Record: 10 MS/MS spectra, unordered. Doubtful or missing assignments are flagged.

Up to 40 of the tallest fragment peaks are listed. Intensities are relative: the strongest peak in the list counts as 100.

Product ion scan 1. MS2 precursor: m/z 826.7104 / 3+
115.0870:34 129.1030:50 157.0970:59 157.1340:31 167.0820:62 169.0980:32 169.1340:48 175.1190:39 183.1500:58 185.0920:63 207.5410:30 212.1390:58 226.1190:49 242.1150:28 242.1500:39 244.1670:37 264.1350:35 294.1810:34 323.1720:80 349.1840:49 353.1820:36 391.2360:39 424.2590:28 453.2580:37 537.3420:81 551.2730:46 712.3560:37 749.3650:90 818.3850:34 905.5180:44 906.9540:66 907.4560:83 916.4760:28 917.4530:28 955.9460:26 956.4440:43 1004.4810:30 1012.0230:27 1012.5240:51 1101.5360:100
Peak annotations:
157.1340 → a2+
175.1190 → y1+
242.1500 → b3+
323.1720 → internal-PPQ
551.2730 → y11-H3PO4++
712.3560 → y14-H3PO4++
749.3650 → y7+
818.3850 → y8-H3PO4+
917.4530 → y9-H3PO4+
1004.4810 → y10-H3PO4+
1101.5360 → y11-H3PO4+
Rank 1: ALGVSLGDDEPPQPSVS[Phospho]PATSMSR
Posterior probability: 0.90
Cleavages seen: 3 of 23

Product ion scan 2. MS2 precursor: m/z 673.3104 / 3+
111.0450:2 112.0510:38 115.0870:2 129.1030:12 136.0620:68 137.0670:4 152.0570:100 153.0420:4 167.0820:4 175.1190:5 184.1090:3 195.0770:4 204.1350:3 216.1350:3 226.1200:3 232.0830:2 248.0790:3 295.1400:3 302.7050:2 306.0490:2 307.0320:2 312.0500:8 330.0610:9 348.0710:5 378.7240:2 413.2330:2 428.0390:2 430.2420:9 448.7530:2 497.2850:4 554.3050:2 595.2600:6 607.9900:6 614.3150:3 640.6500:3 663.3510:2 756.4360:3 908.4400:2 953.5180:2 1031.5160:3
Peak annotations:
175.1190 → y1+
378.7240 → y7++
413.2330 → y8-H3PO4++
430.2420 → y4+
448.7530 → y9-H3PO4++
497.2850 → b5-H3PO4+
595.2600 → b5+
640.6500 → precursor-H3PO4+++
663.3510 → y14-H3PO4++
756.4360 → y7+
953.5180 → y10-H3PO4+
Rank 1: RTS[Phospho]AVPSSTGAS[Phospho]PTKPSAR
Posterior probability: 0.55
Alternative assignments: RT[Phospho]SAVPSSTGAS[Phospho]PTKPSAR (confidence 0.35)

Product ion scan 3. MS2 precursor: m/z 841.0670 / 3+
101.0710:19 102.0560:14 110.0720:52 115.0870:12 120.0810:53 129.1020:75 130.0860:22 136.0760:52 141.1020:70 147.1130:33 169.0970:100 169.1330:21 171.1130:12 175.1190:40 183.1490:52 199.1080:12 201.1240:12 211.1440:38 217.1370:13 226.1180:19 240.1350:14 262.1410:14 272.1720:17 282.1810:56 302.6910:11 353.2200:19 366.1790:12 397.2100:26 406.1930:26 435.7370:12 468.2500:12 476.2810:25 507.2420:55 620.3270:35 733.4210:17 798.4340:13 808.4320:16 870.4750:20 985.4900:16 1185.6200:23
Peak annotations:
110.0720 → imm H
129.1020 → y1-H2O+
130.0860 → y1-NH3+
141.1020 → a2+
147.1130 → y1+
169.0970 → b2+
183.1490 → internal-PL-CO
201.1240 → internal-LS
211.1440 → internal-PL
262.1410 → y2+
282.1810 → b3+
353.2200 → b4+
366.1790 → internal-LDH
397.2100 → internal-PLAD
406.1930 → y4+
435.7370 → y8++
468.2500 → b5+
507.2420 → y5+
620.3270 → y6+
733.4210 → y7+
870.4750 → y8+
985.4900 → y9+
1185.6200 → y11+
Rank 1: APLADTAS[Phospho]NGGSTLSLDHLITGSDK
Posterior probability: 0.30
Alternative assignments: APLADTASNGGS[Phospho]TLSLDHLITGSDK (confidence 0.30); APLADTASNGGST[Phospho]LSLDHLITGSDK (confidence 0.20); APLADT[Phospho]ASNGGSTLSLDHLITGSDK (confidence 0.15)

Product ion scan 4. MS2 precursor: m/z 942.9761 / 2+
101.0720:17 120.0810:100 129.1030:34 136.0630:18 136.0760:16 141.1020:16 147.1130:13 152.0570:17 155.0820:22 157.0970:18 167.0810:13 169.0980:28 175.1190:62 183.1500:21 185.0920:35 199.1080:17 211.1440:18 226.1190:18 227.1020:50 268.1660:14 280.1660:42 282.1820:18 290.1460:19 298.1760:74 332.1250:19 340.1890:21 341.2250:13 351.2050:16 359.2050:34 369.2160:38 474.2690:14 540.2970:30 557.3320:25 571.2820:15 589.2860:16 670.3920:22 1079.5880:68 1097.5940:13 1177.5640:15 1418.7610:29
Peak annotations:
141.1020 → internal-AP-CO
157.0970 → a2+
167.0810 → b2-H2O+
169.0980 → internal-AP
175.1190 → y1+
183.1500 → internal-PL-CO
185.0920 → b2+
199.1080 → internal-PE-CO
211.1440 → internal-PL
227.1020 → internal-PE
280.1660 → b3-H2O+
282.1820 → internal-PLA
298.1760 → b3+
340.1890 → internal-PEL
351.2050 → b4-H2O+
359.2050 → y3+
369.2160 → b4+
540.2970 → y11-H3PO4++
589.2860 → y11++
1079.5880 → y11-H3PO4+
1177.5640 → y11+
1418.7610 → y14-H3PO4+
Rank 1: SPLAPELPPSSVIAS[Phospho]PSR
Posterior probability: 0.85
Cleavages seen: 6 of 17

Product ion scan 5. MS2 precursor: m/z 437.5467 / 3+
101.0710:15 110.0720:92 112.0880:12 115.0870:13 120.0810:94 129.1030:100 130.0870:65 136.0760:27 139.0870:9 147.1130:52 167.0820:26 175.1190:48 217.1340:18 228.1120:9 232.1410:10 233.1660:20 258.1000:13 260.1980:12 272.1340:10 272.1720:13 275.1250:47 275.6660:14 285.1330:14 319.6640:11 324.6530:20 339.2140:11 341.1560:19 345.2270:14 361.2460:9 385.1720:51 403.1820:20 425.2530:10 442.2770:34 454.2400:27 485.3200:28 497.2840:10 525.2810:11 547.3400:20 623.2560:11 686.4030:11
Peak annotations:
101.0710 → imm Q
110.0720 → imm H
129.1030 → y1-H2O+
130.0870 → y1-NH3+
147.1130 → y1+
260.1980 → y2+
275.1250 → b2+
285.1330 → b5-H3PO4++
361.2460 → y3+
385.1720 → b3-H2O+
403.1820 → b3+
547.3400 → y5+
Rank 1: HHQPS[Phospho]PSVTLK
Posterior probability: 0.98
Cleavages seen: 6 of 10
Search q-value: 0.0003

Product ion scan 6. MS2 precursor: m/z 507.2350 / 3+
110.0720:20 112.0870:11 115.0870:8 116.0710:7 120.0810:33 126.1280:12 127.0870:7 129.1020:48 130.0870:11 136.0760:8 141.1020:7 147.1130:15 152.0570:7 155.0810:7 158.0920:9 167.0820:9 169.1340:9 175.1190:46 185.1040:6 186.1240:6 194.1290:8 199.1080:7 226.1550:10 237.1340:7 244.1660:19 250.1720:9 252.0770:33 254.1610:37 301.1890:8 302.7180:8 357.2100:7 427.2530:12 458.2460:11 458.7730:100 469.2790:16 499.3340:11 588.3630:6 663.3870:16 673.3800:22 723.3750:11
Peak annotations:
112.0870 → imm R-NH3
120.0810 → imm F
158.0920 → y1-NH3+
175.1190 → y1+
723.3750 → y6+
Rank 1: RGSESS[Phospho]ISSFVQR
Posterior probability: 0.25
Alternative assignments: RGSES[Phospho]SISSFVQR (confidence 0.15); RGSESSIS[Phospho]SFVQR (confidence 0.05); RGS[Phospho]ESSISSFVQR (confidence 0.05)

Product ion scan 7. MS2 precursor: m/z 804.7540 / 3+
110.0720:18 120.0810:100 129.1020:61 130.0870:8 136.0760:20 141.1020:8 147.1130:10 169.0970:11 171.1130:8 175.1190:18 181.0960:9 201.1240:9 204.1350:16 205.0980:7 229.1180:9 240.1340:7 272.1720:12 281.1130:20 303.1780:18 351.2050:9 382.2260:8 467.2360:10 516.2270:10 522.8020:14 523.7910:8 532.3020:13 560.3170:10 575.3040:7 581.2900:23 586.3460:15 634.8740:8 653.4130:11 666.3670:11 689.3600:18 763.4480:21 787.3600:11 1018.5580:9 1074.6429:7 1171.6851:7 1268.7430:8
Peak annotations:
110.0720 → imm H
175.1190 → y1+
272.1720 → y2+
382.2260 → y7++
467.2360 → b8-H3PO4++
516.2270 → b8++
586.3460 → y11++
634.8740 → y12++
763.4480 → y7+
1074.6429 → y10+
1171.6851 → y11+
1268.7430 → y12+
Rank 1: HRLS[Phospho]QSQNIPPPTIPPTPVPR
Posterior probability: 0.50
Alternative assignments: HRLSQS[Phospho]QNIPPPTIPPTPVPR (confidence 0.40)

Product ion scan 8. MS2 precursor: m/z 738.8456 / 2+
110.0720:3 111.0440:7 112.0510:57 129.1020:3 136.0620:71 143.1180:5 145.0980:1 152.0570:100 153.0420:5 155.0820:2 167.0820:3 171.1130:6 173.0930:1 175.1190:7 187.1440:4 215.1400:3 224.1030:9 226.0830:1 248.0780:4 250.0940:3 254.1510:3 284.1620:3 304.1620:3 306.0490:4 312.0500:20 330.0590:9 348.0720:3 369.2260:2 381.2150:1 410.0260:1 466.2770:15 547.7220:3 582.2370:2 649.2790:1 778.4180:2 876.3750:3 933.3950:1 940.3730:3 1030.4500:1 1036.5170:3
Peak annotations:
143.1180 → a2+
171.1130 → b2+
175.1190 → y1+
254.1510 → b3-H2O+
369.2260 → y3+
466.2770 → y4+
778.4180 → y8-H3PO4+
1036.5170 → y11-H3PO4+
Rank 1: AVTANGSGSVS[Phospho]PPPR
Posterior probability: 0.60
Alternative assignments: AVTANGSGS[Phospho]VSPPPR (confidence 0.20); AVTANGS[Phospho]GSVSPPPR (confidence 0.10)

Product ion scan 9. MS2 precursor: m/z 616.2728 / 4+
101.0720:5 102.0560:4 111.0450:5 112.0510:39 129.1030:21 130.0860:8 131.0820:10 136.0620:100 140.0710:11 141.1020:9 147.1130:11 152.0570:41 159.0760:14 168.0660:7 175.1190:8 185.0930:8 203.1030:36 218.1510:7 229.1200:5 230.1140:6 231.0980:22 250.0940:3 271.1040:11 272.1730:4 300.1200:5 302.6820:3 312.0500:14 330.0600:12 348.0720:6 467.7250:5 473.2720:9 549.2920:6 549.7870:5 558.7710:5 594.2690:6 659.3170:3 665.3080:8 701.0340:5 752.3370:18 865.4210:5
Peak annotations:
102.0560 → imm E
129.1030 → y1-H2O+
130.0860 → y1-NH3+
147.1130 → y1+
203.1030 → a2+
218.1510 → y2+
230.1140 → internal-AAS
231.0980 → b2+
300.1200 → b3-H3PO4+
473.2720 → y5+
549.2920 → y12-H3PO4++
Rank 1: TES[Phospho]AAASGRTSPAPSSGRAS[Phospho]PSAAK
Posterior probability: 0.20
Alternative assignments: TESAAASGRTS[Phospho]PAPSSGRAS[Phospho]PSAAK (confidence 0.20); TES[Phospho]AAASGRTSPAPS[Phospho]SGRASPSAAK (confidence 0.05); TESAAAS[Phospho]GRTSPAPSSGRAS[Phospho]PSAAK (confidence 0.05)

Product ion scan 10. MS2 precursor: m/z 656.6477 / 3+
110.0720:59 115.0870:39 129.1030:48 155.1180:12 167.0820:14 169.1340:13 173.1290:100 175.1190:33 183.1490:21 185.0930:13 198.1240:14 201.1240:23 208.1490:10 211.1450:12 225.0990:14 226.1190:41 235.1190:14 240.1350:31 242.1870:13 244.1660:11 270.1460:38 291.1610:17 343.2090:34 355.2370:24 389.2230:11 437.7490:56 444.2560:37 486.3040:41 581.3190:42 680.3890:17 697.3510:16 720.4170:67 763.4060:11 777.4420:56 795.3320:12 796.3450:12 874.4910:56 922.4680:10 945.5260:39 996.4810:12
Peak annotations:
110.0720 → imm H
173.1290 → a2+
175.1190 → y1+
201.1240 → b2+
225.0990 → internal-SH
270.1460 → b3-H3PO4+
291.1610 → y5++
343.2090 → y3+
389.2230 → y7++
437.7490 → y8++
444.2560 → y4+
581.3190 → y5+
680.3890 → y6+
777.4420 → y7+
874.4910 → y8+
996.4810 → b10-H3PO4+
Rank 1: SIS[Phospho]LSSHSNTPPVHTPAR
Posterior probability: 0.55
Alternative assignments: SISLS[Phospho]SHSNTPPVHTPAR (confidence 0.15); SISLSS[Phospho]HSNTPPVHTPAR (confidence 0.10)

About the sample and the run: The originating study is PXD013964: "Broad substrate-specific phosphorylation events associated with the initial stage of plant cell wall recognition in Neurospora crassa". The sample was taken from Neurospora crassa. Digestion enzyme: trypsin. MS/MS acquired on Q Exactive.